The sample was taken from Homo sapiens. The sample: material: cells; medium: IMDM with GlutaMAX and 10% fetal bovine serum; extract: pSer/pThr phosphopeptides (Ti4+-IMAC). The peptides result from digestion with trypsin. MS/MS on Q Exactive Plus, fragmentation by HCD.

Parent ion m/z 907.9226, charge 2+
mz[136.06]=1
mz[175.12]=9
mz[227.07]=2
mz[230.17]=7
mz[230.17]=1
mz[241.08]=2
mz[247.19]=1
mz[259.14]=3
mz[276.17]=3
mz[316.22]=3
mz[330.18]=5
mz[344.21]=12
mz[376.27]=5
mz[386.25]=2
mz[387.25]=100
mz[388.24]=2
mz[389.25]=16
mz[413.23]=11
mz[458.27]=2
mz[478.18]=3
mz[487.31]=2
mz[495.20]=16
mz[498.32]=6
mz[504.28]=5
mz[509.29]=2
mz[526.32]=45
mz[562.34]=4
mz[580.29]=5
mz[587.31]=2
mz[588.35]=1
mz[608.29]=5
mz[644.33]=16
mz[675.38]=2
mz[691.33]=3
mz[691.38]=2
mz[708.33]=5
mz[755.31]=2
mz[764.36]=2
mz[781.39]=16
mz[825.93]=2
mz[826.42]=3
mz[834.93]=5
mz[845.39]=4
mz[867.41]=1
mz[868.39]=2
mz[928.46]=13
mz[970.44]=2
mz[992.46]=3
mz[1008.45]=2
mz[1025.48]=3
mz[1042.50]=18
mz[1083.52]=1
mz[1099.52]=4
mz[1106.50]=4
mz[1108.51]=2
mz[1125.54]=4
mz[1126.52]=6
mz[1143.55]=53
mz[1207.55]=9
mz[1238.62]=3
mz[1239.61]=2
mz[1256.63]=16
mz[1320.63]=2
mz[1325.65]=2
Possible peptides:
* [TMT6plex]-NC[Trioxidation]LTNFHGM[Oxidation]DLTR: probable, 90%
Mods: a TMT 6/10/11-plex tag on the N-terminus, trioxidation on C2 and oxidation on M9; Formula: C71[13C]4H120N21[15N]O26S2; Theoretical neutral mass: 1813.8290 Da; Mass error: +0.9 ppm; Backbone bonds with an ion: 11 of 12; Protein: Small ribosomal subunit protein eS1 (RPS3A, P61247); Protein's organism: Homo sapiens; Neutral mass: 1813.831 Da
Fragment annotation:
175.12 y1+
230.17 cleaved tag
259.14 y2-NH3+
276.17 y2+
316.22 a1+
344.21 b1+
389.25 y3+
478.18 b2-NH3+
495.20 b2+
504.28 y4+
580.29 a3+
587.31 y5-CH4SO+
608.29 b3+
644.33 y6-CH4SO+
691.33 b4-H2O+
708.33 y6+
781.39 y7-CH4SO+
845.39 y7+
928.46 y8-CH4SO+
970.44 b6+
992.46 y8+
1042.50 y9-CH4SO+
1106.50 y9+
1143.55 y10-CH4SO+
1207.55 y10+
1256.63 y11-CH4SO+
1320.63 y11+